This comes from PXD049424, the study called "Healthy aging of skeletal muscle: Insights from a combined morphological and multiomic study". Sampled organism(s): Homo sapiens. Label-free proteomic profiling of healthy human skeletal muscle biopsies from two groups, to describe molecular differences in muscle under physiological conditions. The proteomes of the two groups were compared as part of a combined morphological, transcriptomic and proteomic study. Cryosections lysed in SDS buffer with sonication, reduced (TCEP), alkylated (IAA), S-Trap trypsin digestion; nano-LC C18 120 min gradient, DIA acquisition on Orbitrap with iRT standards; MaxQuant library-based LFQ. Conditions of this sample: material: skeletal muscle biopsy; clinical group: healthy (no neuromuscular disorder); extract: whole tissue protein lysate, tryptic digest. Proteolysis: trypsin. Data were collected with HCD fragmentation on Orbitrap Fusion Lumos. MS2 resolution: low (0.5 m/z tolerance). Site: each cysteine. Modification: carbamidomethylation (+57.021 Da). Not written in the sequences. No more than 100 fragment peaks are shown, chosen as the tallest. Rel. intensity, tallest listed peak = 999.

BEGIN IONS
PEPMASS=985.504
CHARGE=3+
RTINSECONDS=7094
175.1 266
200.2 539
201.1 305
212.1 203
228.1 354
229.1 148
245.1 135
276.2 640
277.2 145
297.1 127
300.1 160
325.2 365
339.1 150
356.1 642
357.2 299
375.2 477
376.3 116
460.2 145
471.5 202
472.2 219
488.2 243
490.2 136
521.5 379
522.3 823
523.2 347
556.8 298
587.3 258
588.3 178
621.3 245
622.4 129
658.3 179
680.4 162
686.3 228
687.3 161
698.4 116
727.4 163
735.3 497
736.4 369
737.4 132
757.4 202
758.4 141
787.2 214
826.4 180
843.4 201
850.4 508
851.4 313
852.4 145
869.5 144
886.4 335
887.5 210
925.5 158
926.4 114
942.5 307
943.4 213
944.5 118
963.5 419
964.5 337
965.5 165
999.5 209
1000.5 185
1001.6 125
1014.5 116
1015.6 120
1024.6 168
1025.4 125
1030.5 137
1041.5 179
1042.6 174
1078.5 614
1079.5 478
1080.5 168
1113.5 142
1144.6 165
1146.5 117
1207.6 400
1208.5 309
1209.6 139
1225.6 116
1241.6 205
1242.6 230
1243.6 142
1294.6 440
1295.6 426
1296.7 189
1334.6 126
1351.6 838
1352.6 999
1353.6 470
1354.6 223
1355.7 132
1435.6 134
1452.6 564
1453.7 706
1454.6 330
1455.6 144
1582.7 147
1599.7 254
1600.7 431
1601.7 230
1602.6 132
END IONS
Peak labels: 175.1 -> y1 +R, 276.2 -> y2 +T, 375.2 -> y3 +V, 522.3 -> y4 +F, 621.3 -> y5 +V, 735.3 -> y6 +N, 850.4 -> y7 +D, 963.5 -> y8 +L, 1078.5 -> y9 +D, 1207.6 -> y10 +E, 1294.6 -> y11 +S, 1351.6 -> y12 +G, 1452.6 -> y13 +T, 1599.7 -> y14 +F, 228.1 -> b2 +NL, 356.1 -> b3 +Q, 680.4 -> b6 +PNL, 843.4 -> b7 +Y, 942.5 -> b8 +V, 1041.5 -> b9 +V, 1241.6 -> b11 +AE, 1334.6 -> y12-NH3, 1435.6 -> y13-NH3, 1582.7 -> y14-NH3, 339.1 -> b3-NH3, 925.5 -> b8-NH3, 200.2 -> a2, 376.3 -> y3 isotope, 523.2 -> y4 isotope, 622.4 -> y5 isotope, 851.4 -> y7 isotope, 926.4 -> b8-NH3 isotope, 943.4 -> b8 isotope, 1079.5 -> y9 isotope, 1208.5 -> y10 isotope, 1295.6 -> y11 isotope
Peptide candidates:
* NLQPNLYVVAELFTGSEDLDNVFVTR with an M+1 precursor: 85%
PTMs: none; Molecular formula: C133H205N33O43; Share of listed intensity explained: 48%; Source protein: Glycogen debranching enzyme (AGL, P35573); Species: Homo sapiens; Neutral mass: 2953.490 Da (M+1 peak)